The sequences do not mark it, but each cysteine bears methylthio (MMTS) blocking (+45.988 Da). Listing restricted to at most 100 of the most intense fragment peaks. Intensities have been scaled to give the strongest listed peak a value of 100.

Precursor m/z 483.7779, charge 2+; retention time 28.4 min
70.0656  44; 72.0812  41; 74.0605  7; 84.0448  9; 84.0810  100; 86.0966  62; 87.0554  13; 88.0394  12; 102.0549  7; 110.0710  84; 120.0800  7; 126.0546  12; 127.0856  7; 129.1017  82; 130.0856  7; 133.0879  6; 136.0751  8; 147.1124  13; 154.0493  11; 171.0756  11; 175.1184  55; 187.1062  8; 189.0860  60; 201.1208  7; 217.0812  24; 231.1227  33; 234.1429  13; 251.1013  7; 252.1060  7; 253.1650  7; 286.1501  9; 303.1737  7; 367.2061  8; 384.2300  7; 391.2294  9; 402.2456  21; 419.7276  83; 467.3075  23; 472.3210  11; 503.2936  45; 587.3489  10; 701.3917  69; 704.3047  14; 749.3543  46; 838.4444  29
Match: KHNDALLR
Estimated probability: 99%
Mods: none | Formula: C41H71N15O12 | Calculated mass: 965.5407 Da | Precursor error: +0.6 ppm | Intensity explained: 46% | Backbone bonds with an ion: 5 of 7 | Protein match: ADP-ribosylation factor guanine nucleotide-exchange factor SEC7 (SEC7, P11075) | Position in protein: 1519-1526 | Organism: Saccharomyces cerevisiae | Measured neutral mass: 965.541 Da
Assignments:
imm K-NH3	84.0810
imm H	110.0710
y7++	419.7276
y6	701.3917
imm L/I	86.0966
y1	175.1184
y7	838.4444
imm N	87.0554
imm D	88.0394
y4	472.3210
y5	587.3489

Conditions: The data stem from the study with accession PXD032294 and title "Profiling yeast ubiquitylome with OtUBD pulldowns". The sample was taken from Saccharomyces cerevisiae. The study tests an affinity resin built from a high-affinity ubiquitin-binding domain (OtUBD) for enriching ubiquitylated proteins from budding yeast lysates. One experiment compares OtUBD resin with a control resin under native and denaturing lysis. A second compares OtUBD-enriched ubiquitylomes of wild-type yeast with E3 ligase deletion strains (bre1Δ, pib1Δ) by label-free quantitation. The sample: material: whole cell lysate, affinity pulldown eluate; medium: YPD; time: mid-exponential phase. Protease: trypsin. Instrument = Q Exactive.